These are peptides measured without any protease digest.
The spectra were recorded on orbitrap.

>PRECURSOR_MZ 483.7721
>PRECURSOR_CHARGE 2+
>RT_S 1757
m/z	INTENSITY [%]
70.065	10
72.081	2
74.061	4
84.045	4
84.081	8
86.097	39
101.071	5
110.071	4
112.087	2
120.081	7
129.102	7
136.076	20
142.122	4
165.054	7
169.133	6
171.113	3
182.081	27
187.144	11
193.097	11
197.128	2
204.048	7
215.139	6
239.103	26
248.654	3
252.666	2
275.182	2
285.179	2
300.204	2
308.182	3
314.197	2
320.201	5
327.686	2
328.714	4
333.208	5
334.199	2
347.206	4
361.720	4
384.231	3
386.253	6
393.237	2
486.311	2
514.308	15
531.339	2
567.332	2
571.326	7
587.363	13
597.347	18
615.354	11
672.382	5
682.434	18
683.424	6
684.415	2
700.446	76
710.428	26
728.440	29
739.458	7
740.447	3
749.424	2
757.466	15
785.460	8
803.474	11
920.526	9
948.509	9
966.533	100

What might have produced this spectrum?
1. RTKQTLGY | 99%

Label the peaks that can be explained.
74.061 [imm T], 84.045 [imm Q-NH3], 84.081 [imm K-NH3], 86.097 [imm L/I], 101.071 [imm Q], 112.087 [imm R-NH3], 136.076 [imm Y], 182.081 [y1+], 239.103 [y2+], 248.654 [b4-H2O++], 308.182 [b5++], 384.231 [b7-H2O++], 386.253 [b3+], 393.237 [b7++], 486.311 [a4+], 514.308 [b4+], 587.363 [a5+], 597.347 [b5-H2O+], 615.354 [b5+], 700.446 [a6+], 710.428 [b6-H2O+], 728.440 [b6+], 757.466 [a7+], 785.460 [b7+], 966.533 [prec+]

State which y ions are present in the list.
y1 and y2.